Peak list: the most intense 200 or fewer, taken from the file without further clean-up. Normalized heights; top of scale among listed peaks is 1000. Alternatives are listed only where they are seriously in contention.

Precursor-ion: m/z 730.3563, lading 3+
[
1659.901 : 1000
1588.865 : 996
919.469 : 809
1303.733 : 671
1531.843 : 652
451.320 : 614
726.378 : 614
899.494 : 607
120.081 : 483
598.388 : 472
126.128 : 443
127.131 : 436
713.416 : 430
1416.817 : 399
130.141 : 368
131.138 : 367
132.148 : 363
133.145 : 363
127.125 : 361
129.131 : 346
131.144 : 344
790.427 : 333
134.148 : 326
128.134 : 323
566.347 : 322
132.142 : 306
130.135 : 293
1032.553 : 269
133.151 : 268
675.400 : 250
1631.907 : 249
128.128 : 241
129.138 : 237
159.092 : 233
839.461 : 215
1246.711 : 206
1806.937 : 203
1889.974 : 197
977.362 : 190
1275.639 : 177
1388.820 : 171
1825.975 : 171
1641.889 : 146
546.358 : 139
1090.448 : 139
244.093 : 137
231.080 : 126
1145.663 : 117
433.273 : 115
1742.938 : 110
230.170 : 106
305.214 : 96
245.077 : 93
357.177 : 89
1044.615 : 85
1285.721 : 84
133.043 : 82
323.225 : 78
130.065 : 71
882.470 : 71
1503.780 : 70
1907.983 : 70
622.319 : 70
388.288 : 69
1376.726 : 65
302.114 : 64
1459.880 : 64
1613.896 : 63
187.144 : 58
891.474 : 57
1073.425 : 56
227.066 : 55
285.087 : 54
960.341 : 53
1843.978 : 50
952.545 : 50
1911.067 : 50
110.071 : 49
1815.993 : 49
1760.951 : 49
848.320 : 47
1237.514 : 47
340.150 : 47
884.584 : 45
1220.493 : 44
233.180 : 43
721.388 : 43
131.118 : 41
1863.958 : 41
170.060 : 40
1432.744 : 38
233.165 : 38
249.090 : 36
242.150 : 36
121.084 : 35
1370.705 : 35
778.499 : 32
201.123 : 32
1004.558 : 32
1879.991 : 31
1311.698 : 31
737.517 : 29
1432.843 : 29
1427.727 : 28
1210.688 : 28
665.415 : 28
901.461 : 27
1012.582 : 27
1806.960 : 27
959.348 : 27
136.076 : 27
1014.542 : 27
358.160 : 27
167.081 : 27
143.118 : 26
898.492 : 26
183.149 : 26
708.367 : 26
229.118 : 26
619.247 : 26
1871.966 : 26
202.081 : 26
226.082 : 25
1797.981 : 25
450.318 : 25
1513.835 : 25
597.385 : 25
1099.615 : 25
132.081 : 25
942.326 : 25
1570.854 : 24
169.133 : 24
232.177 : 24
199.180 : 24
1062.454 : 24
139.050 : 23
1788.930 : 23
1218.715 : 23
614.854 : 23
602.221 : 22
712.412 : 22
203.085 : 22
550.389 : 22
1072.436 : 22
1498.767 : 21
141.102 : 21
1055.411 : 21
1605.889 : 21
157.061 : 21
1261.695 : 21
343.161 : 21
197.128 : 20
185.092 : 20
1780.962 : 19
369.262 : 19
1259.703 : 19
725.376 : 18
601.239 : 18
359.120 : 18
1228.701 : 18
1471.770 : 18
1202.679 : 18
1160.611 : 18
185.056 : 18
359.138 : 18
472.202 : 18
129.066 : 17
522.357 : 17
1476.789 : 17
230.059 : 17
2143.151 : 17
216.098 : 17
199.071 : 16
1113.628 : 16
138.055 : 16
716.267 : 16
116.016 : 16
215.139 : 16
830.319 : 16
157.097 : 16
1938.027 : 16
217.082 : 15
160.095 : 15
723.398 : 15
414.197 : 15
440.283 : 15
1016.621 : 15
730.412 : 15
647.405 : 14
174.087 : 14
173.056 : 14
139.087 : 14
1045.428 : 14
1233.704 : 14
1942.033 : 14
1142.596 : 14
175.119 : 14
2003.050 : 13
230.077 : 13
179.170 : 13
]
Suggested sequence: NSGSC[+57.0215]LGGDEIFLLC[+57.0215]DK[+304.2071]
ID confidence: very high, 99%
Mods: carbamidomethylation on C5, carbamidomethylation on C15 and a TMTpro tag on K17
Formula: C86[13C]7H150N22[15N]2O32S2
Theoretical neutral mass: 2188.0465 Da
Precursor error: +0.3 ppm
Cleavages seen: 10 of 16
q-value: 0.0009
Protein match: Transcription factor p65 (Rela, Q7TQN4)
Position in protein: 202-218
Taxon: Rattus norvegicus
Precursor neutral mass: 2188.047 Da
Residues whose order the peaks leave open: N1-S2, G3-L6, G7-D9
Ions assigned:
  451.32 y1
  726.38 y3
  120.08 F immonium
  126.13 reporter
  127.13 reporter
  130.14 reporter
  131.14 reporter
  132.15 reporter
  133.15 reporter
  127.13 reporter
  129.13 reporter
  131.14 reporter
  134.15 reporter
  128.13 reporter
  566.35 y2
  132.14 reporter
  130.14 reporter
  133.15 reporter
  128.13 reporter
  129.14 reporter
  839.46 y4
  977.36 b10
  1090.45 b11
  305.21 cleaved tag
  133.04 C(cam) immonium
  1073.43 b11-NH3
  960.34 b10-NH3
  952.55 y5
  848.32 b9
  1237.51 b12
  1220.49 b12-NH3
  121.08 F immonium M+1
  959.35 b10-H2O
  708.37 y3-H2O
  619.25 b6
  202.08 b2
  1099.62 y6
  1062.45 a11
  602.22 b6-NH3
  1072.44 b11-H2O
  601.24 b6-H2O
  185.06 b2-NH3
  716.27 b8-NH3
  174.09 a2

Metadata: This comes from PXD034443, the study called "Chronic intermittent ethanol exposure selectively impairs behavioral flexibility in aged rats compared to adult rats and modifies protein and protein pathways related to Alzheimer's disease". Sample origin: Rattus norvegicus. Sample conditions: material: hippocampus; time: young adult (8 weeks old at start); tmt mix: ethanol gavage and water gavage rats; fraction: 16. Digested with trypsin. Mass spectrometer: Q Exactive HF.